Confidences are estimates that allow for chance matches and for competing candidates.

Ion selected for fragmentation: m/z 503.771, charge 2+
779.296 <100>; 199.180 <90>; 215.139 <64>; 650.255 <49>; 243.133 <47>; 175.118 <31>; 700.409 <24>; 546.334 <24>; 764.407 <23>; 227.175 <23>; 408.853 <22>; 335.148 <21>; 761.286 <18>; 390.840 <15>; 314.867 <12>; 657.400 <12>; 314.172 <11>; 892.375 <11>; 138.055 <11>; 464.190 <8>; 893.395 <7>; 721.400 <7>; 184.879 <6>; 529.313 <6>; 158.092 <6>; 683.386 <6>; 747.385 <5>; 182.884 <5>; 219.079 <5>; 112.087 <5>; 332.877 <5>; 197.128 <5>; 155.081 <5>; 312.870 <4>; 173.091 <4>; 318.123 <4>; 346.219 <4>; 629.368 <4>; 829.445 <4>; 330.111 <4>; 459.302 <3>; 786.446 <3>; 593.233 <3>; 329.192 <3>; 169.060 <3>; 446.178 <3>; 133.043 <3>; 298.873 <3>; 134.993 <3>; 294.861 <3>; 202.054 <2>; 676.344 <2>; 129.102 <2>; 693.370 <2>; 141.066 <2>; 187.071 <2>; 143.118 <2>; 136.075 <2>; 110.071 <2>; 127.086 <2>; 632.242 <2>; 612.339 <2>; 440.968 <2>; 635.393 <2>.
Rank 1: LEAM(ox)SIK(carb)R 90%
Mods: oxidation on M4 and carbamylation on K7; Formula: C41H75N13O14S; Share of listed intensity explained: 35%; Bond coverage: 6 of 7; Protein match: Small ribosomal subunit protein uS13 (rpsM, Q31L28); Location: 73-80; Measured neutral mass: 1005.527 Da
Fragment matches: 112.087 -> R-NH3 immonium; 158.092 -> y1-NH3; 175.118 -> y1; 215.139 -> a2; 243.133 -> b2; 314.172 -> b3; 329.192 -> y2-NH3; 346.219 -> y2; 459.302 -> y3; 529.313 -> y4-NH3; 546.334 -> y4; 629.368 -> y5-CH4SO; 676.344 -> y5-NH3; 693.370 -> y5; 700.409 -> y6-CH4SO; 747.385 -> y6-NH3; 764.407 -> y6; 829.445 -> y7-CH4SO

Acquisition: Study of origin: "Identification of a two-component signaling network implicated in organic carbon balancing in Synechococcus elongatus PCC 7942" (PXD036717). Derived from Synechococcus elongatus PCC 7942 = FACHB-805. The sample: strain: PCC 7942; material: cells; genotype: sucrose export strain (CscB-SPS); extract: streptavidin-enriched biotinylated proteins; comparison: ManS-APEX2 bait versus parent strain without fusion. Cleaved with trypsin. Spectra were acquired on Q Exactive. Fragment m/z values are singly charged equivalents where a charge could be assigned, and as recorded otherwise.